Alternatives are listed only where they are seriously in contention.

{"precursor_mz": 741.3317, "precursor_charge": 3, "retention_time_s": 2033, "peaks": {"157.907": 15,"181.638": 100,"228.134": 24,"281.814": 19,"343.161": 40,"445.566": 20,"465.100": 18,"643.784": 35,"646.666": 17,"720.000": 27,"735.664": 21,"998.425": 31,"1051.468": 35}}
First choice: LNDLKDDGHYDWM(ox)DLNGGK
Estimated probability: 60%
Annotation:
ion	m/z
b2	228.13
b3	343.16
b11++	643.78
parent-CH4SO+++	720.00
parent-NH3+++	735.66
y9	1051.47

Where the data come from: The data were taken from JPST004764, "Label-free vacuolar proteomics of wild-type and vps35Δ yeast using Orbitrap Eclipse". The analysed material came from Saccharomyces cerevisiae. The sample: strain: BY4741; material: isolated vacuoles; genotype: vps35 deletion; time: stationary phase. The digest was prepared with trypsin. Peptides were fragmented with HCD and the spectra were recorded on Orbitrap Eclipse.